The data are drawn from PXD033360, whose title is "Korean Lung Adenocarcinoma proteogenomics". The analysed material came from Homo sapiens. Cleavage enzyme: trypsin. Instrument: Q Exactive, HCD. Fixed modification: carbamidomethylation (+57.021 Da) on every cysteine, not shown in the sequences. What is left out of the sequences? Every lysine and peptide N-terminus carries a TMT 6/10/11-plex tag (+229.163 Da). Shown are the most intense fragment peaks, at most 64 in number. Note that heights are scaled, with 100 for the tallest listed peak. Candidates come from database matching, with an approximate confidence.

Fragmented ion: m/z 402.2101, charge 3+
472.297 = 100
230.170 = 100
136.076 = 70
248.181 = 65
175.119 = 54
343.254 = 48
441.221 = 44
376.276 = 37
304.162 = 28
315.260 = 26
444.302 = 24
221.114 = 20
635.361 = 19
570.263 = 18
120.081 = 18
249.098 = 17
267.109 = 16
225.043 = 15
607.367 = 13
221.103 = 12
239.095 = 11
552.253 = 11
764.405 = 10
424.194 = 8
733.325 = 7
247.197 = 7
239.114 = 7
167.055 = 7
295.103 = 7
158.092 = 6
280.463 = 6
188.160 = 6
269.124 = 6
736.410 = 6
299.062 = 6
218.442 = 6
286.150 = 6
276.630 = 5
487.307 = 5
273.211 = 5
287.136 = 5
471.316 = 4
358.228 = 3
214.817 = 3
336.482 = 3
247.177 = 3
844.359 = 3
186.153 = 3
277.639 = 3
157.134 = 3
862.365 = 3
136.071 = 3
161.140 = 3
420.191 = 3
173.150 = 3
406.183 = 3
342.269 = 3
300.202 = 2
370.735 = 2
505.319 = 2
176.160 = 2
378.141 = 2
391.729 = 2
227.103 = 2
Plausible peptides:
1) IEYEHER [0.99]
PTMs: only the fixed ones
Formula: C50[13C]4H82N13[15N]O17
Calculated mass: 1203.6087 Da
Error: -0.2 ppm
Matched intensity: 71%
Cleavages seen: 6 of 6
Protein match: U1 small nuclear ribonucleoprotein 70 kDa (SNRNP70, P08621)
Residues: 149-155
Protein's organism: Homo sapiens
Order not fixed by the main ion series: none
Interpreted peaks: immonium Y = 136.076; y1-NH3+ = 158.092; y1+ = 175.119; y3++ = 221.114; whole tag = 230.170; int. EH-CO = 239.114; int. EH-H2O = 249.098; int. EH = 267.109; y4-H2O++ = 276.630; y2-H2O+ = 286.150; y2-NH3+ = 287.136; y2+ = 304.162; a1+ = 315.260; b1+ = 343.254; y3-NH3+ = 424.194; y3+ = 441.221; a2+ = 444.302; b2+ = 472.297; y4-H2O+ = 552.253; y4+ = 570.263; a3+ = 607.367; b3+ = 635.361; y5+ = 733.325; a4+ = 736.410; b4+ = 764.405; y6-H2O+ = 844.359; y6+ = 862.365